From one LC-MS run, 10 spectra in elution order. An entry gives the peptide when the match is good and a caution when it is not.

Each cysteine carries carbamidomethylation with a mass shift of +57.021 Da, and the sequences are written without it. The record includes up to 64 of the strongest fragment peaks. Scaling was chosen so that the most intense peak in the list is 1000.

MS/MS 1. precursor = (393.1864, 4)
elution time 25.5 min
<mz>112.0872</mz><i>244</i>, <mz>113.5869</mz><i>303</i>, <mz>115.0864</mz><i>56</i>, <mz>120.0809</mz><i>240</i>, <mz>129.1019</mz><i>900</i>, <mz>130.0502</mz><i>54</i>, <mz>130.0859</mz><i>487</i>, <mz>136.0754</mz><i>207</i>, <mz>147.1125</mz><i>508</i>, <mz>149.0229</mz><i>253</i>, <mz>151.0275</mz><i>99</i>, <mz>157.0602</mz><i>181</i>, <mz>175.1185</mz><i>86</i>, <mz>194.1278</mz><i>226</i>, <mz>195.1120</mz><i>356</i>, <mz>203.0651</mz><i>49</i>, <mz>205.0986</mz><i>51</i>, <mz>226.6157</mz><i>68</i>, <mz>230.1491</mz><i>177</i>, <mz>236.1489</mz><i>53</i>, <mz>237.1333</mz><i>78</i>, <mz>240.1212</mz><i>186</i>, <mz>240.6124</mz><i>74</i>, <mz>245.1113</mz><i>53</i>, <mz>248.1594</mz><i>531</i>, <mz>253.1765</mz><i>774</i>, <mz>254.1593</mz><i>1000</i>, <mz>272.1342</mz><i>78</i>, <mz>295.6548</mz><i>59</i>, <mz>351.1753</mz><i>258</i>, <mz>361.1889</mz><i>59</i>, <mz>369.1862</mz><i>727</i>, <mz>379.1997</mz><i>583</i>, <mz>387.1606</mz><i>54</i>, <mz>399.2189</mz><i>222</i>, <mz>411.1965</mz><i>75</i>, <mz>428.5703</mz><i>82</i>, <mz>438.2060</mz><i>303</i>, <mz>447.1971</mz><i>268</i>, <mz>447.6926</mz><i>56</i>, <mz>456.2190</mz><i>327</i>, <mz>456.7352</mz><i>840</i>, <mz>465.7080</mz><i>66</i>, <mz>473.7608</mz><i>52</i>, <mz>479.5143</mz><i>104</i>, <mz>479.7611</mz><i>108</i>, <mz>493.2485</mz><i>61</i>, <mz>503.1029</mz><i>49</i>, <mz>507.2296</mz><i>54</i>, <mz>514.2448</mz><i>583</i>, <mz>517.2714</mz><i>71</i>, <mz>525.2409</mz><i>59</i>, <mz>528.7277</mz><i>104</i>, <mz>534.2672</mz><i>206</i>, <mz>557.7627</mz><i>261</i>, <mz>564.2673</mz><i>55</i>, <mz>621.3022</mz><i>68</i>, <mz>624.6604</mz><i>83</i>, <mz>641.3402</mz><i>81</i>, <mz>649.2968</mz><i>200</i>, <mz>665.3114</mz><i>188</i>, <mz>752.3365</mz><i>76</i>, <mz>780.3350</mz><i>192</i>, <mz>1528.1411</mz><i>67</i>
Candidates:
- RPDSSDDRYVMTK (0.99)
Modifications: none
Molecular formula: C64H104N20O24S
Precursor error: -5.6 ppm
Backbone bonds with an ion: 10 of 12
Species: Homo sapiens
Fragment annotation:
112.0872,imm R-NH3
129.1019,y1-H2O
130.0859,y1-NH3
136.0754,imm Y
147.1125,y1
203.0651,internal-DS
230.1491,y2-H2O
236.1489,b2-H2O
237.1333,b2-NH3
248.1594,y2
254.1593,b2
272.1342,b5(2+)
351.1753,b3-H2O
361.1889,y3-H2O
369.1862,b3
379.1997,y3
387.1606,b7(2+)
399.2189,y6(2+)
438.2060,b4-H2O
456.2190,b4
456.7352,y7(2+)
514.2448,y8(2+)
525.2409,b5-H2O
534.2672,internal-DRYV
557.7627,y9(2+)
641.3402,y5

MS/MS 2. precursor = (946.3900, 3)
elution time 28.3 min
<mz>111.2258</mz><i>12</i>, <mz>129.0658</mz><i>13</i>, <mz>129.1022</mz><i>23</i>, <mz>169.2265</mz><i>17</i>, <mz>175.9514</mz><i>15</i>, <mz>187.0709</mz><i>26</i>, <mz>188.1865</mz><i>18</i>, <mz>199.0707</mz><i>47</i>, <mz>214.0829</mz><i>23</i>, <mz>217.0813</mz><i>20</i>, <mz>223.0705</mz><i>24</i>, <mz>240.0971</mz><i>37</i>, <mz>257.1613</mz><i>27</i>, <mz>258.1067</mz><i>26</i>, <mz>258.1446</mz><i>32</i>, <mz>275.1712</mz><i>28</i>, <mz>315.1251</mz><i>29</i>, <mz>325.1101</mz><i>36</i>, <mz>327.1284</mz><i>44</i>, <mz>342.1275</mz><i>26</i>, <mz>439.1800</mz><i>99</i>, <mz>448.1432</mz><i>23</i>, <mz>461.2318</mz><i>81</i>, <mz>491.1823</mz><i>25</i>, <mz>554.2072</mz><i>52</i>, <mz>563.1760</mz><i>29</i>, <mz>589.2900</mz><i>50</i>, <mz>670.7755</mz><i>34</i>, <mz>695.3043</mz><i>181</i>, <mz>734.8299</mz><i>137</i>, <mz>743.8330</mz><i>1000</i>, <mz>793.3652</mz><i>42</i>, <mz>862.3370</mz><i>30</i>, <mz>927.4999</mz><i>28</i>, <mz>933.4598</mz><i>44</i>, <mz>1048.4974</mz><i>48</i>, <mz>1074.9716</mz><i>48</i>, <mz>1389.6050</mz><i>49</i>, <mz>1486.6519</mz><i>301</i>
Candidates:
- GSSEQAESDNMDVPPEDDSKEGAGEQK selected as M+1 (0.85)
- other (0.15)
Modifications: none
Molecular formula: C111H174N32O53S
Backbone bonds with an ion: 7 of 26
Species: Homo sapiens
Fragment annotation:
129.0658,internal-GA
129.1022,y1-H2O
187.0709,internal-EG
199.0707,internal-SE-H2O
214.0829,b3-H2O
217.0813,internal-SE
240.0971,internal-EQ-H2O
257.1613,y2-H2O
258.1067,internal-EQ
258.1446,y2-NH3
275.1712,y2
342.1275,internal-PED
439.1800,internal-PPED
448.1432,internal-SDNM
461.2318,y4
554.2072,internal-PPEDD
589.2900,y6
695.3043,y13(2+)
734.8299,y14-H2O(2+)
743.8330,y14(2+)
793.3652,y15(2+)
933.4598,y9
1389.6050,y13
1486.6519,y14

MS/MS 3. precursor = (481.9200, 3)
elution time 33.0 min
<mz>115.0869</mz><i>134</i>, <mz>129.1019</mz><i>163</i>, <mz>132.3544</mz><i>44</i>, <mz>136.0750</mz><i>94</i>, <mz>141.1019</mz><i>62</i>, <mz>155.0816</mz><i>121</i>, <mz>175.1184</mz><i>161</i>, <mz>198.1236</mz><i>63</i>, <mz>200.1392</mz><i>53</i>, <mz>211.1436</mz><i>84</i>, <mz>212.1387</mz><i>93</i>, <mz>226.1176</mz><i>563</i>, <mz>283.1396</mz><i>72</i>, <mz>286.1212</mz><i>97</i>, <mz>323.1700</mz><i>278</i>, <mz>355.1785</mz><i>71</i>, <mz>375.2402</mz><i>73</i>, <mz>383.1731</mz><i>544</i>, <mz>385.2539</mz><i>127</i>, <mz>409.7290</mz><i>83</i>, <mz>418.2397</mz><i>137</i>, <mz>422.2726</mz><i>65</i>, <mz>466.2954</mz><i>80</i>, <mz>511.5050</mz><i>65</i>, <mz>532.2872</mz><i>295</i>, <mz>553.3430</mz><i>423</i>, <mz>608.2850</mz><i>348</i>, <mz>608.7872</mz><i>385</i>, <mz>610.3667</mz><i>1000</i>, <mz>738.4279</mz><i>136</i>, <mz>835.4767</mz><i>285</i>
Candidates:
- PGMPPQPQGPAPLR selected as M+1 (0.90)
Modifications: none
Molecular formula: C64H103N19O17S
Backbone bonds with an ion: 9 of 13
Species: Homo sapiens
Fragment annotation:
155.0816,b2
175.1184,y1
198.1236,internal-PQ-CO
211.1436,internal-PL
226.1176,internal-PQ
283.1396,internal-PQG
286.1212,b3
323.1700,internal-PPQ
355.1785,a4
383.1731,b4
385.2539,y3
409.7290,y8-NH3(2+)
418.2397,y8(2+)
553.3430,y5
608.2850,b6
610.3667,y6
738.4279,y7
835.4767,y8

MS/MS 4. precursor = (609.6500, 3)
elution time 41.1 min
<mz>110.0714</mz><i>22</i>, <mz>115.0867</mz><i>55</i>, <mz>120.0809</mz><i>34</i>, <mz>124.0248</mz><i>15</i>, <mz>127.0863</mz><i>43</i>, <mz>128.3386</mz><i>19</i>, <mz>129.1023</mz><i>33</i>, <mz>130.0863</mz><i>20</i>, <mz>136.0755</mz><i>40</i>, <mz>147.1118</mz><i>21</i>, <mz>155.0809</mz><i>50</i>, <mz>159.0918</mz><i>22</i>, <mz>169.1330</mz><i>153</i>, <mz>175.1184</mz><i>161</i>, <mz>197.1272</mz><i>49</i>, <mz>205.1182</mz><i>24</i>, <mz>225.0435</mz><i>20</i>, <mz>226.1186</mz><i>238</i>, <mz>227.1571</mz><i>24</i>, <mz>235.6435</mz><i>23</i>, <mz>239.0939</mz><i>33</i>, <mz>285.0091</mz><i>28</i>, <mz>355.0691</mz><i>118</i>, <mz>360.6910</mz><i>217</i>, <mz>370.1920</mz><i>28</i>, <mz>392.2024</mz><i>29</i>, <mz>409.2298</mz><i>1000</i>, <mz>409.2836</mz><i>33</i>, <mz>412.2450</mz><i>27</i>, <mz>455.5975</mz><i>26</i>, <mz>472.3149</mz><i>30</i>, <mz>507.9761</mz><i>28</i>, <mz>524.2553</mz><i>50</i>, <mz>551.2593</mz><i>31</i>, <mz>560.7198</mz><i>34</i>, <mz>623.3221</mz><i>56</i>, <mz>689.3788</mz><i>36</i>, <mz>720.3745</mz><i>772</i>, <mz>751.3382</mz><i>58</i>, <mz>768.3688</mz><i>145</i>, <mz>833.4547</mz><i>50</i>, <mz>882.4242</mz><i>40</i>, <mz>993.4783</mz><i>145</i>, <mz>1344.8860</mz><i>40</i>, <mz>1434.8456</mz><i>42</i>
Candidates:
- GPVWQEAPQLPVDPHR selected as M+1 (0.90)
Modifications: none
Molecular formula: C83H124N24O23
Backbone bonds with an ion: 8 of 15
Species: Homo sapiens
Fragment annotation:
110.0714,imm H
127.0863,a2
155.0809,b2
159.0918,imm W
169.1330,internal-PV-CO
175.1184,y1
197.1272,internal-PV
205.1182,y3(2+)
226.1186,internal-PQ
360.6910,y6(2+)
392.2024,y3-NH3
409.2298,y3
524.2553,y4
551.2593,b5-NH3
623.3221,y5
720.3745,y6
751.3382,b7-NH3
768.3688,b7
833.4547,y7
993.4783,b9

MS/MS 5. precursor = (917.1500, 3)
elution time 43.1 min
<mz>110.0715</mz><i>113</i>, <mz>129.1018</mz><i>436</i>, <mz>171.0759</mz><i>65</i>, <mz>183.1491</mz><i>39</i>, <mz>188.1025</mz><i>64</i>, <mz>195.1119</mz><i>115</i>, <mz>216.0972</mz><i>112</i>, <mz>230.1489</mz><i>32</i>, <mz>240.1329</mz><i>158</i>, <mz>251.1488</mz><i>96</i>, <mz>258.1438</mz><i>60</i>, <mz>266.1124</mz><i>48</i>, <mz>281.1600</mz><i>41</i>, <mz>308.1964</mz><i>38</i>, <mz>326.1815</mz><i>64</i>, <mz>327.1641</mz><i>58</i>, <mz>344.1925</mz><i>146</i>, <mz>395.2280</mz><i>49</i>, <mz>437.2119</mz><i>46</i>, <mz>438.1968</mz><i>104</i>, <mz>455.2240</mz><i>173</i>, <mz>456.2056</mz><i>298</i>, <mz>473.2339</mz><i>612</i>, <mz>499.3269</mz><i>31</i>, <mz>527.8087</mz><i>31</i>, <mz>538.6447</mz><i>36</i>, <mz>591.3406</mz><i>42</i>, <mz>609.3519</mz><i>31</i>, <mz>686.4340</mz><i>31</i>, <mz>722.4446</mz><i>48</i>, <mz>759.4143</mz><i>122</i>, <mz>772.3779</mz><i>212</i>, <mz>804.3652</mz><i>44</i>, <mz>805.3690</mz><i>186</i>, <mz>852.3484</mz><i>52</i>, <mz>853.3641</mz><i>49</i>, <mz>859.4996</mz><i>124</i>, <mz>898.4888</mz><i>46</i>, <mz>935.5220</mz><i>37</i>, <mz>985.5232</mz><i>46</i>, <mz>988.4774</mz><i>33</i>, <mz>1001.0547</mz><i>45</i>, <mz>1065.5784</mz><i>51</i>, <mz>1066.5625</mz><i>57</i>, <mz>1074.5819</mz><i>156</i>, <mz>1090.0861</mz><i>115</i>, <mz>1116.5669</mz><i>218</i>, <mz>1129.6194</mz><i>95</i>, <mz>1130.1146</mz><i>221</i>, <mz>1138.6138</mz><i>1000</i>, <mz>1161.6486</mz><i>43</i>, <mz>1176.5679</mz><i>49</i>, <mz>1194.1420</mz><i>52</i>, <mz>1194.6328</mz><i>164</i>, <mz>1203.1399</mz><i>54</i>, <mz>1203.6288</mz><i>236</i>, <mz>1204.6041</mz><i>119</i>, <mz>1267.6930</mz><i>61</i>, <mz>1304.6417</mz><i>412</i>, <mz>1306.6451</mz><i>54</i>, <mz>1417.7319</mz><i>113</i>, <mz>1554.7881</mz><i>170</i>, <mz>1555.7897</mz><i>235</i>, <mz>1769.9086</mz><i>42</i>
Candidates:
- NTKEPPLSLTIHLTSPVVREEMEK selected as M+1 (0.90)
Modifications: none
Molecular formula: C120H202N32O39S
Backbone bonds with an ion: 8 of 23
Species: Homo sapiens
Fragment annotation:
110.0715,imm H
129.1018,y1-H2O
188.1025,a2
195.1119,internal-PP
216.0972,b2
230.1489,internal-TK
251.1488,internal-IH
258.1438,y2-H2O
308.1964,internal-PPL
326.1815,b3-H2O
327.1641,b3-NH3
344.1925,b3
395.2280,internal-PPLS
455.2240,b4-H2O
456.2056,b4-NH3
473.2339,b4
1090.0861,y19(2+)
1116.5669,y9
1129.6194,y20-H2O(2+)
1130.1146,y20-H2O(2+)+i
1138.6138,y20(2+)
1194.1420,y21-H2O(2+)
1194.6328,y21-NH3(2+)
1203.1399,y21(2+)
1304.6417,y11
1417.7319,y12
1554.7881,y13
1555.7897,y13+i

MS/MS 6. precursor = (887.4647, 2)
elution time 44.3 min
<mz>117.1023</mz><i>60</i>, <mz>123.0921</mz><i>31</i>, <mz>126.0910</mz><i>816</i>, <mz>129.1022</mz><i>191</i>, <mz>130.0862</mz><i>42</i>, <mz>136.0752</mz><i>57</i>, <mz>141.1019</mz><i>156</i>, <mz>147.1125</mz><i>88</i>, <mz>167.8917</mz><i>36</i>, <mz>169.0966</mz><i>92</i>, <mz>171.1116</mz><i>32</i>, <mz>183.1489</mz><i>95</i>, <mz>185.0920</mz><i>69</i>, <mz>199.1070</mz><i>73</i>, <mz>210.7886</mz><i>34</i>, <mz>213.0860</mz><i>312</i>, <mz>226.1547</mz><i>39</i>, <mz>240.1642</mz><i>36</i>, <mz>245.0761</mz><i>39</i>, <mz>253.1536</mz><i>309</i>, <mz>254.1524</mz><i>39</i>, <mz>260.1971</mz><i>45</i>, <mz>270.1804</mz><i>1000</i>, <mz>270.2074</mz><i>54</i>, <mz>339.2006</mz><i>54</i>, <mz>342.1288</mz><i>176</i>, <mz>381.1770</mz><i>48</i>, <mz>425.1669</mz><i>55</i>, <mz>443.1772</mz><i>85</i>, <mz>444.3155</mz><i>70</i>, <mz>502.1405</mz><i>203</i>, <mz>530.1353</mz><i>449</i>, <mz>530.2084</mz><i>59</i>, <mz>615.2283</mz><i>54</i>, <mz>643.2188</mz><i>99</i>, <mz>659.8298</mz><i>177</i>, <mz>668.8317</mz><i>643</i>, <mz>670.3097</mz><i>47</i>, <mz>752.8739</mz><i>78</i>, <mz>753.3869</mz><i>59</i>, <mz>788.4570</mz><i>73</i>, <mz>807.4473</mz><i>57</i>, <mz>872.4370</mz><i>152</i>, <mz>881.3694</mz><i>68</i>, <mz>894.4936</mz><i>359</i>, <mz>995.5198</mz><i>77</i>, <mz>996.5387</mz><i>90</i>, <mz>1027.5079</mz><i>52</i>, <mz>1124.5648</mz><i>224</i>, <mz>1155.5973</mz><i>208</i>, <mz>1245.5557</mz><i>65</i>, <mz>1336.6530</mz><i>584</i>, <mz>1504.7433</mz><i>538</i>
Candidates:
- [Acetyl]-VKPAPDETSFSEALLK (0.98)
Modifications: acetylation on the N-terminus
Molecular formula: C80H128N18O27
Precursor error: -2.7 ppm
Backbone bonds with an ion: 9 of 15
Species: Homo sapiens
Fragment annotation:
129.1022,y1-H2O
130.0862,y1-NH3
141.1019,internal-PA-CO
147.1125,y1
169.0966,internal-PA
185.0920,internal-PD-CO
213.0860,internal-PD
226.1547,internal-KP
245.0761,internal-DE
253.1536,b2-NH3
260.1971,y2
270.1804,b2
342.1288,internal-PDE
381.1770,internal-PAPD
443.1772,internal-PDET
444.3155,y4
530.2084,internal-PDETS
659.8298,y12-H2O(2+)
668.8317,y12(2+)
752.8739,y14(2+)
807.4473,y7
894.4936,y8
995.5198,y9
1124.5648,y10
1336.6530,y12
1504.7433,y14

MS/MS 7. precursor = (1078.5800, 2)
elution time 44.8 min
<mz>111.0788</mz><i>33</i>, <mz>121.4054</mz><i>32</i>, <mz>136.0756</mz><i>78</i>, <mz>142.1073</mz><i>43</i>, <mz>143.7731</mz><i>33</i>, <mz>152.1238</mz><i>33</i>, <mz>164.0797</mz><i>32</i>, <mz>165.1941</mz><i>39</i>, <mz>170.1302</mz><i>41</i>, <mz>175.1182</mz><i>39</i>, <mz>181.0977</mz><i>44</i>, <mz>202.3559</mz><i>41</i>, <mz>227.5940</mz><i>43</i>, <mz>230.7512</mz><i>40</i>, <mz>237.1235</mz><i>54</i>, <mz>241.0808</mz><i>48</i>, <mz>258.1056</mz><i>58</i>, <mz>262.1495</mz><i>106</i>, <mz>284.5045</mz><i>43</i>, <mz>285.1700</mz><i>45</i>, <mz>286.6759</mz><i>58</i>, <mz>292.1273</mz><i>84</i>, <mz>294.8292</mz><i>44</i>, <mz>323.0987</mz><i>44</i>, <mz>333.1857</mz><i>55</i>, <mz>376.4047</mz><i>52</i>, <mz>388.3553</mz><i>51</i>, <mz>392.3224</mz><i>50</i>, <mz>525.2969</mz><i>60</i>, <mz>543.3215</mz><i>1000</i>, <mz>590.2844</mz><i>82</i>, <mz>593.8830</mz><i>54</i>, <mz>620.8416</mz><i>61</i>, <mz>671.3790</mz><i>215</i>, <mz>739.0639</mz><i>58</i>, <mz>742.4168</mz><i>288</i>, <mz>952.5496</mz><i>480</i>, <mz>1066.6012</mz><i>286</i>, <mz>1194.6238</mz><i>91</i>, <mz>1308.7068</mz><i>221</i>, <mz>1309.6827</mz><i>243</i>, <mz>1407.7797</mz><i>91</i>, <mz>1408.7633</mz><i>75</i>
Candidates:
- TYQELLVNQNPIAQPLASR selected as M+1 (0.90)
Modifications: none
Molecular formula: C95H155N27O30
Backbone bonds with an ion: 9 of 18
Species: Homo sapiens
Fragment annotation:
136.0756,imm Y
175.1182,y1
237.1235,a2
258.1056,internal-QE
262.1495,y2
292.1273,internal-YQ
333.1857,y3
543.3215,y5
671.3790,y6
742.4168,y7
952.5496,y9
1066.6012,y10
1308.7068,y12

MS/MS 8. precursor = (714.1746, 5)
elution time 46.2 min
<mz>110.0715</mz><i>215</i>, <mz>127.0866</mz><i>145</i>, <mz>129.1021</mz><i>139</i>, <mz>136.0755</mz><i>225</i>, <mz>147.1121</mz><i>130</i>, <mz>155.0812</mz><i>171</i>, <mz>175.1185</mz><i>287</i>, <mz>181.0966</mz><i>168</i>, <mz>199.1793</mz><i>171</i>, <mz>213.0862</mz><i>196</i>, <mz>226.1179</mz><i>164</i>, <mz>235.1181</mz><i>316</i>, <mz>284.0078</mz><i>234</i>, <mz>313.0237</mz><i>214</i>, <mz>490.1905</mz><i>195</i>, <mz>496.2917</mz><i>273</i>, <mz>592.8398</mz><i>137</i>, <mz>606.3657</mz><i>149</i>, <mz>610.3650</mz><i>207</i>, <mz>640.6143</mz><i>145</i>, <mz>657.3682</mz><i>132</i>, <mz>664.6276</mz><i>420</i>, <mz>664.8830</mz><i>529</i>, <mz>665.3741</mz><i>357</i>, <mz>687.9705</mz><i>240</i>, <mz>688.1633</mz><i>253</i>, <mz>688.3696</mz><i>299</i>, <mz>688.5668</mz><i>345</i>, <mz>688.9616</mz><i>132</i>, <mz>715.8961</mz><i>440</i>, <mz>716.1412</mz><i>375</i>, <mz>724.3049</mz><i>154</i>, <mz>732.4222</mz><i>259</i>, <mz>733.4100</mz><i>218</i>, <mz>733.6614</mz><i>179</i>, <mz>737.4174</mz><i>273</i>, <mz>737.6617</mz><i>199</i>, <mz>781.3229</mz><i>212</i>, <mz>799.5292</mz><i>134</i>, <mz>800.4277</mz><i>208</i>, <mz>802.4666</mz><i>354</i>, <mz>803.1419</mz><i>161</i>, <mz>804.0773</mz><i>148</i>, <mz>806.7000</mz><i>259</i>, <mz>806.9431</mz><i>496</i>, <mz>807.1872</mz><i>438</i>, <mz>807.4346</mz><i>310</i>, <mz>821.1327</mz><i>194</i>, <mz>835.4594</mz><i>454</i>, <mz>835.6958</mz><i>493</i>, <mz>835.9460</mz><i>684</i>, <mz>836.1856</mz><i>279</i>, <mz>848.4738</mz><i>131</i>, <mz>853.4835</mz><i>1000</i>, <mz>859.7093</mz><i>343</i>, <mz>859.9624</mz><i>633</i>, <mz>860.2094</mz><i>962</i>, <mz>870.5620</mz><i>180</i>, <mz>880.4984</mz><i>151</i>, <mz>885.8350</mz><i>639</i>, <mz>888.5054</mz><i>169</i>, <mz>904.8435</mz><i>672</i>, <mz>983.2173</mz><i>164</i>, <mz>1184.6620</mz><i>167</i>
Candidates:
- MPDGGYPHGPPGPLGLLGVRPGMPPQPQGPAPLRR (0.60)
- other (0.40)
Fragment annotation:
110.0715,imm H
136.0755,imm Y
175.1185,y1
496.2917,y9(2+)
657.3682,y12(2+)
687.9705,y34(5+)
821.1327,y24(3+)
853.4835,y25(3+)
885.8350,y26(3+)
904.8435,y27(3+)

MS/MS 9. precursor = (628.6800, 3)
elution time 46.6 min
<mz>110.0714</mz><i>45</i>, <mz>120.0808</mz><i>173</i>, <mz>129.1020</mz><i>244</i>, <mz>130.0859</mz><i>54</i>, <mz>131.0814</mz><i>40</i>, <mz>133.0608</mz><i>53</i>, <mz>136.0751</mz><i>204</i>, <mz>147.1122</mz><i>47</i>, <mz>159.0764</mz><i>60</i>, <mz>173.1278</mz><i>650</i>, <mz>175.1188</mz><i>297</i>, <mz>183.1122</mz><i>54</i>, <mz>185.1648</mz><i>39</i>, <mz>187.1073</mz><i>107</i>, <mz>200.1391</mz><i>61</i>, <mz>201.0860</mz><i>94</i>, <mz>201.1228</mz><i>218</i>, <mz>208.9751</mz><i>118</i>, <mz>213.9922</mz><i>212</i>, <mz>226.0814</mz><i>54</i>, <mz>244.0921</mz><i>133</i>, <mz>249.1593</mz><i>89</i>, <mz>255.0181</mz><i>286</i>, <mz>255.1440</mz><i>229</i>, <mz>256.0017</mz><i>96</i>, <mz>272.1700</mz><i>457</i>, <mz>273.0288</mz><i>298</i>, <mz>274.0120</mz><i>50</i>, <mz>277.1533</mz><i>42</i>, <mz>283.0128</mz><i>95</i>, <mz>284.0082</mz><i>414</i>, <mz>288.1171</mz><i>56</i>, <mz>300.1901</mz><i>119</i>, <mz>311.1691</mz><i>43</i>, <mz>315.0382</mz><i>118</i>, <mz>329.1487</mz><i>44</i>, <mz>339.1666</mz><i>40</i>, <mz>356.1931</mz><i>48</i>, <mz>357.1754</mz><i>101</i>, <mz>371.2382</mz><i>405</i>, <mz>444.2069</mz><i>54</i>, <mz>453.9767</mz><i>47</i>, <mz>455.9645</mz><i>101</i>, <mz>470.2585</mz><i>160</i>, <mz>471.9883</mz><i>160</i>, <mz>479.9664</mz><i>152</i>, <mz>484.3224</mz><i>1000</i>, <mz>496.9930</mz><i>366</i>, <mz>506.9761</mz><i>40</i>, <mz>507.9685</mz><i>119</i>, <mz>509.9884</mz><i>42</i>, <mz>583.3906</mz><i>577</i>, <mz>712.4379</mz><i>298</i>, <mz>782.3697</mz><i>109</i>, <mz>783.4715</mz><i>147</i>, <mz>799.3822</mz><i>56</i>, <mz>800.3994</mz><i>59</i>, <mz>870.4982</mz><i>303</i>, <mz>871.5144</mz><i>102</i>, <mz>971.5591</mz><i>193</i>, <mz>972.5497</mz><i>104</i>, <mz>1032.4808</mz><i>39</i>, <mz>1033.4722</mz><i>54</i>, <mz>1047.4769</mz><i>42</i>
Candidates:
- TVNELQNLTSAEVIVPR selected as M+1 (0.90)
Modifications: none
Molecular formula: C81H139N23O28
Backbone bonds with an ion: 12 of 16
Species: Homo sapiens
Fragment annotation:
131.0814,internal-SA-CO
159.0764,internal-SA
173.1278,a2
175.1188,y1
183.1122,b2-H2O
201.0860,internal-AE
201.1228,b2
226.0814,internal-NE-H2O
244.0921,internal-NE
255.1440,y2-NH3
272.1700,y2
288.1171,internal-SAE
339.1666,internal-NEL-H2O
356.1931,internal-LQN
357.1754,internal-NEL
371.2382,y3
444.2069,b4
484.3224,y4
583.3906,y5
712.4379,y6
782.3697,b7-NH3
783.4715,y7
799.3822,b7
870.4982,y8
971.5591,y9

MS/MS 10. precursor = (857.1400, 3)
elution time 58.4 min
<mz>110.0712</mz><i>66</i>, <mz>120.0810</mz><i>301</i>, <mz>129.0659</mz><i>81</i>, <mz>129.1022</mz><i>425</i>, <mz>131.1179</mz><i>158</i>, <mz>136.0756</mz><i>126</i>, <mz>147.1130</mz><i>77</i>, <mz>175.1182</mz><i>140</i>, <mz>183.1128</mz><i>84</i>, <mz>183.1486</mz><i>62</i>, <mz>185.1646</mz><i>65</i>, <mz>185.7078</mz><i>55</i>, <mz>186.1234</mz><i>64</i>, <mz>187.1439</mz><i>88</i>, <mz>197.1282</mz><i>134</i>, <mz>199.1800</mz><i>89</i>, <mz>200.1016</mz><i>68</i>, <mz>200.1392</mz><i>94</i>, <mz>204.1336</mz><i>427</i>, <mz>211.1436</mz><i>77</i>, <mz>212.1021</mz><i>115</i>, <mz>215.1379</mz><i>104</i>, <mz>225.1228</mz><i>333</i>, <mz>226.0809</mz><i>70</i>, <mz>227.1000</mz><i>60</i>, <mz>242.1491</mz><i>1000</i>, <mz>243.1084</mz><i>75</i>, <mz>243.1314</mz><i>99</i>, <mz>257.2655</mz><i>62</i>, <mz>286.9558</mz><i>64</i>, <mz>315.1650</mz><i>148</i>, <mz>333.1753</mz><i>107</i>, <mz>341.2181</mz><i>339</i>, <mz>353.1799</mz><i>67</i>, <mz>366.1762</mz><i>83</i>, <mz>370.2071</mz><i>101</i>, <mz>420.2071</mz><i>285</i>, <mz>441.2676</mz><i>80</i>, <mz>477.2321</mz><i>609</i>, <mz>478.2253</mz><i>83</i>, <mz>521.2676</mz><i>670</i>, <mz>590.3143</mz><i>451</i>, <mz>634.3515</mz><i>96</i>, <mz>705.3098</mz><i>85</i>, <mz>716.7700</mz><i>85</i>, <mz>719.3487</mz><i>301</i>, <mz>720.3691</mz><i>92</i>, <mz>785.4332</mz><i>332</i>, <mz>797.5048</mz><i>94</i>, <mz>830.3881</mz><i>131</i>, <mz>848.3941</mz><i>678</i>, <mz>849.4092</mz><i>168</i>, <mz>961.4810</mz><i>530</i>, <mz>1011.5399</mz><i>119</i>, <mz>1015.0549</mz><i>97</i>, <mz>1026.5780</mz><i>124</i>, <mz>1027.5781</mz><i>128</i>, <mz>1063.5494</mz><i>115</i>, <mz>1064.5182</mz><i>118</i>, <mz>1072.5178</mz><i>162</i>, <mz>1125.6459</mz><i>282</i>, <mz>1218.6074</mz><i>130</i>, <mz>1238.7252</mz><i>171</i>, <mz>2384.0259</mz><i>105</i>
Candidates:
- IQVLTDKIDVLLQQIEELGSEGK selected as M+1 (0.90)
Modifications: none
Molecular formula: C113H194N28O39
Backbone bonds with an ion: 14 of 22
Species: Homo sapiens
Fragment annotation:
129.1022,y1-H2O
147.1130,y1
186.1234,y2-H2O
187.1439,internal-LT-CO
197.1282,internal-LT-H2O
204.1336,y2
215.1379,internal-LT
225.1228,b2-NH3
242.1491,b2
243.1314,internal-IE
315.1650,y3-H2O
333.1753,y3
341.2181,b3
370.2071,internal-LQQ
420.2071,y4
441.2676,internal-IDVL
477.2321,y5
590.3143,y6
719.3487,y7
830.3881,y8-H2O
848.3941,y8
961.4810,y9
1026.5780,b9
1027.5781,b9+i
1072.5178,y10-NH3
1125.6459,b10
1238.7252,b11

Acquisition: The sample originates from Homo sapiens. The peptides result from digestion with trypsin. Acquired with HCD fragmentation.